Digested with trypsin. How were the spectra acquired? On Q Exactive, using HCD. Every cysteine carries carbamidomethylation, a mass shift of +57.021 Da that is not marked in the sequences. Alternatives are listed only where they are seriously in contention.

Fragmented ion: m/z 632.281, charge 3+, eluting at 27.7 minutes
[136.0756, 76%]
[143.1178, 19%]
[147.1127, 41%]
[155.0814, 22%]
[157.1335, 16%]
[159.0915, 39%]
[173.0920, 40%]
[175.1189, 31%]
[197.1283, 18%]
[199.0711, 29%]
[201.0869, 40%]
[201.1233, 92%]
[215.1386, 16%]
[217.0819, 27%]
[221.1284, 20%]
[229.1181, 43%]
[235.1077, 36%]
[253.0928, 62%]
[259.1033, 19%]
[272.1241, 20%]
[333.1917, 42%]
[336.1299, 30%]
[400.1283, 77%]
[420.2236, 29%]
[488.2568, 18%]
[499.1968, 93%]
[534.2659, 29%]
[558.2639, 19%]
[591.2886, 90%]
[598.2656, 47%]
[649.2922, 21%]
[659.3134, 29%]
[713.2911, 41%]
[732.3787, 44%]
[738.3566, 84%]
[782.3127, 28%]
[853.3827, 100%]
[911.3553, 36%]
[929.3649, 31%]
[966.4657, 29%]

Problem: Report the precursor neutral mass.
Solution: Computed: 1893.821 Da. Method: (m/z − 1.00728) × 3.

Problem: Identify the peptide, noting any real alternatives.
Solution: DHM[Oxidation]VVDSELDFGNSWK 0.99

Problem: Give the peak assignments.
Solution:
mz,ion
147.11,y1
333.19,y2
420.22,y3
534.27,y4
591.29,y5
738.36,y6
853.38,y7
966.47,y8
649.29,y11²⁺
253.09,b2
400.13,b3
499.20,b4
598.27,b5
713.29,b6
929.36,b8
336.13,b3-CH4SO
782.31,b7-H2O
911.36,b8-H2O
199.07,SE-H2O internal
201.12,LD-CO internal
217.08,SE internal
229.12,LD internal
259.10,GNS internal
159.09,immonium W

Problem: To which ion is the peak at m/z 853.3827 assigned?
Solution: Assignment for m/z 853.3827: y7, i.e. the last 7 residues (DFGNSWK), charge 1+.

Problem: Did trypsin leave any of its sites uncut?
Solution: None were missed.

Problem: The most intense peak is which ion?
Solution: Assignment for m/z 853.3827: y7, i.e. the last 7 residues (DFGNSWK), charge 1+.